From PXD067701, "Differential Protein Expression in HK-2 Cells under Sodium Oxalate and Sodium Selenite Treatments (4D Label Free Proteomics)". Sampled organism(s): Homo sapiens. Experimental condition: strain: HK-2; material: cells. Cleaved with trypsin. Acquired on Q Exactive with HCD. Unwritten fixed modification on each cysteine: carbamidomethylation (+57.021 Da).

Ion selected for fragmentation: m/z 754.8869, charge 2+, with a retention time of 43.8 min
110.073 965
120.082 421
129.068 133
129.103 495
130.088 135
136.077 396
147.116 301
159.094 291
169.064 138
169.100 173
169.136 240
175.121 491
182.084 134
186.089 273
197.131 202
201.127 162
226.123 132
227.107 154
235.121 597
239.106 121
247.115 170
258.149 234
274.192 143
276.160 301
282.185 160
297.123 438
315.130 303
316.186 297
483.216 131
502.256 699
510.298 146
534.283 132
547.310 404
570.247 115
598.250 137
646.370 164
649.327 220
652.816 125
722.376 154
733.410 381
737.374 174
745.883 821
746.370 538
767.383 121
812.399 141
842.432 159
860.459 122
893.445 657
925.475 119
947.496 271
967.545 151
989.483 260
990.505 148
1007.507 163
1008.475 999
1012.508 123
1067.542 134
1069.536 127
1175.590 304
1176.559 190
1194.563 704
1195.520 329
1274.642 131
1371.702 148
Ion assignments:
110.073	imm. H
120.082	imm. F
129.103	y(1)-H2O+
130.088	y(1)-NH3+
136.077	imm. Y
147.116	y(1)+
235.121	b(2)+
258.149	y(2)-H2O+
276.160	y(2)+
502.256	y(4)+
649.327	y(5)+
745.883	parent-H2O++
746.370	parent-NH3++
812.399	y(6)+
842.432	b(7)-H2O+
925.475	y(7)+
1007.507	b(8)+
1012.508	y(8)+
1274.642	y(10)+
1371.702	y(11)+
Best candidate: HPVYSLYFPEEK
Confidence in the match: near certain
Molecular formula: C73H101N15O20; Precursor mass error: +16.2 ppm; Intensity explained: 40%; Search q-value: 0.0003; From protein: Translocation protein SEC63 homolog (SEC63, Q9UGP8); Protein positions: 636-647; Organism: Homo sapiens; Precursor neutral mass: 1507.759 Da; Termini: one end was not made by the enzyme; Stretches of unproven order: V3-Y4, P9-E10